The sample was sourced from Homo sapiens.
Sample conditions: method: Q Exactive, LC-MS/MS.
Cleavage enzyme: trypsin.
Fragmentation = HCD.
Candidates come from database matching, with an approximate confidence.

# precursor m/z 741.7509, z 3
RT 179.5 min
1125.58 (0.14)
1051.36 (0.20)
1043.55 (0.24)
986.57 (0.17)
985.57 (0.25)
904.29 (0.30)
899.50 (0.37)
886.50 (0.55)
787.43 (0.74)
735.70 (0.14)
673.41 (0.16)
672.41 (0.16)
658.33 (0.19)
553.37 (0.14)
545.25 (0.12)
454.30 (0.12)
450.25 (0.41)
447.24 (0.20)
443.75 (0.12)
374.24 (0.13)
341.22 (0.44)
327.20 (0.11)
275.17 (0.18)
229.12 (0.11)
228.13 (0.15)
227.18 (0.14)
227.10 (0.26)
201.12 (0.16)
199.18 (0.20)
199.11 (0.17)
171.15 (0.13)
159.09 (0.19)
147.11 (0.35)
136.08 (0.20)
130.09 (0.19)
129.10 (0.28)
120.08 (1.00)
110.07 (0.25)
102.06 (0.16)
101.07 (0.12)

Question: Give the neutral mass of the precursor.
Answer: Applying (m/z − 1.00728) × 3 yields 2222.231 Da.

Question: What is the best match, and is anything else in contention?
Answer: ILNLVSDPESGIVVN(+0.98)GQLVGAK
Match confidence: 99%
Also possible: none close

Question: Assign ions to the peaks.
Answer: 787.43 -> y8, 886.50 -> y9, 341.22 -> b3, 147.11 -> y1, 129.10 -> y1-H2O, 227.10 -> internal-PE, 985.57 -> y10, 199.18 -> a2, 130.09 -> y1-NH3, 275.17 -> y3, 199.11 -> internal-PE-CO, 201.12 -> y2-NH3, 102.06 -> imm E, 672.41 -> y7, 228.13 -> internal-LN, 1125.58 -> b11, 227.18 -> b2, 553.37 -> b5, 374.24 -> y4, 443.75 -> y9²⁺, 101.07 -> imm Q, 454.30 -> b4, 327.20 -> internal-NLV

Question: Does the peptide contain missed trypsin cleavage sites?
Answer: None were missed.